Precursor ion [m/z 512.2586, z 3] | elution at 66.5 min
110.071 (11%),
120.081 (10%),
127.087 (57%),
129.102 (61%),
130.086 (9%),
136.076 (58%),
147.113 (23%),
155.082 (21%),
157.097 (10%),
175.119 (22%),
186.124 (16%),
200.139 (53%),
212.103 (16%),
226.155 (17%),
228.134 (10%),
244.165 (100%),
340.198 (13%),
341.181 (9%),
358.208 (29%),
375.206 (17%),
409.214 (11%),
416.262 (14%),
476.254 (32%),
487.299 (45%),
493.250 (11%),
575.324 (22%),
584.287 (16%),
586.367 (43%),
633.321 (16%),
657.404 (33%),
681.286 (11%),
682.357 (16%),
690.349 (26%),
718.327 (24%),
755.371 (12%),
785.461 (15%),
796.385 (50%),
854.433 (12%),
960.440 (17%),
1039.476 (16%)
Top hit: GPNVKGEYDVTMPK (99%)
Chemical formula: C67H107N17O22S | Monoisotopic mass: 1533.7497 Da | Matched intensity: 55% | Protein's organism: Homo sapiens | Measured neutral mass: 1533.754 Da | Residues the ladder does not order: N3-V4, G6-E7
Assignments: 127.087 a2; 129.102 y1-H2O; 130.086 y1-NH3; 136.076 immonium Y; 147.113 y1; 155.082 b2; 186.124 int KG; 212.103 int PN; 226.155 y2-H2O; 244.165 y2; 375.206 y3; 476.254 y4; 493.250 y13 3+; 575.324 y5; 584.287 y10 2+; 682.357 b7; 690.349 y6; 960.440 b9; 1039.476 y9

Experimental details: The study's record names Homo sapiens and Mus musculus. Proteins were cut into peptides with trypsin. Mass spectrometer used: Q Exactive.